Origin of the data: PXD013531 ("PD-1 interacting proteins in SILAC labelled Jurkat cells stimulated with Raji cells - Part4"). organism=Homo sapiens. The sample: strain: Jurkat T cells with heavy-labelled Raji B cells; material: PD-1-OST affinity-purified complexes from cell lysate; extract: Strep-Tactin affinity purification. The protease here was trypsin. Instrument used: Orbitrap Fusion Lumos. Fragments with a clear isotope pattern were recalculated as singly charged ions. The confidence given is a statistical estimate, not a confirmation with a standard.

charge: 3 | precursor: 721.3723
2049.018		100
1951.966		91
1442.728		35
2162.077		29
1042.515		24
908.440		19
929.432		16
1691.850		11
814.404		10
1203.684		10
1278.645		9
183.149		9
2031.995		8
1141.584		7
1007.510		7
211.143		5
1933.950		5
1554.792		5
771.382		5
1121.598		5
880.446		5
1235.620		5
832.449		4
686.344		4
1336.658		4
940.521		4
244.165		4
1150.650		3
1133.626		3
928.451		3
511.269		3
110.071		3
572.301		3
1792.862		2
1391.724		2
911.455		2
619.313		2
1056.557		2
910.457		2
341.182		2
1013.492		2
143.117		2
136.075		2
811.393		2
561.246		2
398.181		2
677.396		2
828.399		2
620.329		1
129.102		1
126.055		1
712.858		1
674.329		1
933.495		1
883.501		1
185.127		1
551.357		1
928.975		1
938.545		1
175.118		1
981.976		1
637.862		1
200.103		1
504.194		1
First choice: IPPYHYIHVLDQNSNVSR[+10.0083], 99%
Mods: a heavy SILAC label on R18
Elemental formula: C91[13C]6H146N24[15N]4O28
Error: +0.3 ppm
Intensity explained: 65%
Cleavages seen: 13 of 17
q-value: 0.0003
Protein match: Major vault protein (MVP, Q14764)
Residues: 10-27
Organism: Homo sapiens
Neutral mass: 2161.095 Da
Fragment matches: H immonium at 110.071 | Y immonium at 136.075 | a2 at 183.149 | y1 at 185.127 | b2 at 211.143 | int. PYH at 398.181 | b8++ at 511.269 | int. PYHY at 561.246 | y5 at 572.301 | int. PYHYI at 674.329 | y6 at 686.344 | b6 at 771.382 | int. PYHYIH at 811.393 | y7 at 814.404 | y8 at 929.432 | y9 at 1042.515 | y10 at 1141.584 | y11 at 1278.645 | y12 at 1391.724 | y13 at 1554.792 | y14 at 1691.850 | y16-H2O at 1933.950 | y16 at 1951.966 | y17-NH3 at 2031.995 | y17 at 2049.018